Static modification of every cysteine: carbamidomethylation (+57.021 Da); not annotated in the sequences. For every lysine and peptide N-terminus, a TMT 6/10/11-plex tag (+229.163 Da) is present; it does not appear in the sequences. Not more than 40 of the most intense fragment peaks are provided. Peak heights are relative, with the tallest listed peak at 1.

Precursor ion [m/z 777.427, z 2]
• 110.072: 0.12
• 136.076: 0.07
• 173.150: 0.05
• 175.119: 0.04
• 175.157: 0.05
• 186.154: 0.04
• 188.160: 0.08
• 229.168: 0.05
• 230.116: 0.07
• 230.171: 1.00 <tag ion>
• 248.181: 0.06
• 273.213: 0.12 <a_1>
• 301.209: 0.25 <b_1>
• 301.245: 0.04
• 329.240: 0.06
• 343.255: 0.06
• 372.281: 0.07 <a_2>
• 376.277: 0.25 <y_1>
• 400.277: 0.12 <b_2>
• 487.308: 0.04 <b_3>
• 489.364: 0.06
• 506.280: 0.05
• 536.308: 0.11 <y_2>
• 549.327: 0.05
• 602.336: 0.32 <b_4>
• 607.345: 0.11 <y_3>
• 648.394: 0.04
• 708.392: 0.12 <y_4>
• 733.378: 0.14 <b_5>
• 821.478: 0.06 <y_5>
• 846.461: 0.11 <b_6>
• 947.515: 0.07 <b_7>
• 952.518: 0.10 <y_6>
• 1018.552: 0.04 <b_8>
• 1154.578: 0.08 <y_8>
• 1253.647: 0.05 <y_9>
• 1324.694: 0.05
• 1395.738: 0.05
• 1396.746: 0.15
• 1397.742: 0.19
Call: AVSDMLTACK
Posterior probability: 99%
Elemental formula: C60[13C]8H118N14[15N]2O20S2
Backbone bonds with an ion: 9 of 9
Protein: Talin-2 (TLN2, Q9Y4G6)
Organism: Homo sapiens
Neutral mass: 1552.839 Da

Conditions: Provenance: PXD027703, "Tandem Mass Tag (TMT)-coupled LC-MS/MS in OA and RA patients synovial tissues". The sample was sourced from Homo sapiens. Sample details: run type: fraction series; material: synovial tissue; mixed groups: rheumatoid arthritis pools and osteoarthritis pools; extract: high pH reversed-phase peptide fraction. Enzyme used for proteolysis: trypsin. Data were collected with HCD fragmentation on Q Exactive.